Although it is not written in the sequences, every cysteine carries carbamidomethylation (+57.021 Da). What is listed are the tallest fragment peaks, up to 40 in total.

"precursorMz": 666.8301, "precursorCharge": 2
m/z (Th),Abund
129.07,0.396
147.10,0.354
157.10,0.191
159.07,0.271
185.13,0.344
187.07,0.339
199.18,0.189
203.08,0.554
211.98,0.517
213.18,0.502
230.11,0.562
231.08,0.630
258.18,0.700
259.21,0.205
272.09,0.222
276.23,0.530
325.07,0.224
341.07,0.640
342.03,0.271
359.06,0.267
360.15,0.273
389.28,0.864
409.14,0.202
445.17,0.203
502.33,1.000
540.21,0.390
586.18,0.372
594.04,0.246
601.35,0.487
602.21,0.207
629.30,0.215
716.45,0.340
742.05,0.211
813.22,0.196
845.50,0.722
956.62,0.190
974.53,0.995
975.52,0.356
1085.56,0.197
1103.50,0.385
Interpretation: GATEEEDVLLEK
Probability correct: 99%
Next best: nothing close
Modified residues: none
Elemental formula: C56H93N13O24
Explained intensity: 55%
Ion assignments: 129.07 (b2+), 147.10 (y1+), 230.11 (b3+), 276.23 (y2+), 341.07 (b4-H2O+), 359.06 (b4+ or y6++), 389.28 (y3+), 502.33 (y4+), 594.04 (y10-H2O++), 601.35 (y5+), 602.21 (y5+ isotope), 629.30 (y11-H2O++), 716.45 (y6+), 845.50 (y7+), 974.53 (y8+), 975.52 (y8+ isotope), 1085.56 (y9-H2O+), 1103.50 (y9+)

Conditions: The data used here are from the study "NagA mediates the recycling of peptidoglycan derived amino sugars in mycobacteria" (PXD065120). The sample is from Mycolicibacterium smegmatis. Sample conditions: material: whole cells; medium: Middlebrook 7H9; time: mid-exponential phase (OD600 0.8); genotype: nagA deletion mutant. The proteins underwent trypsin digestion. MS instrument: Orbitrap Fusion. Fragment tolerance: 0.5 m/z.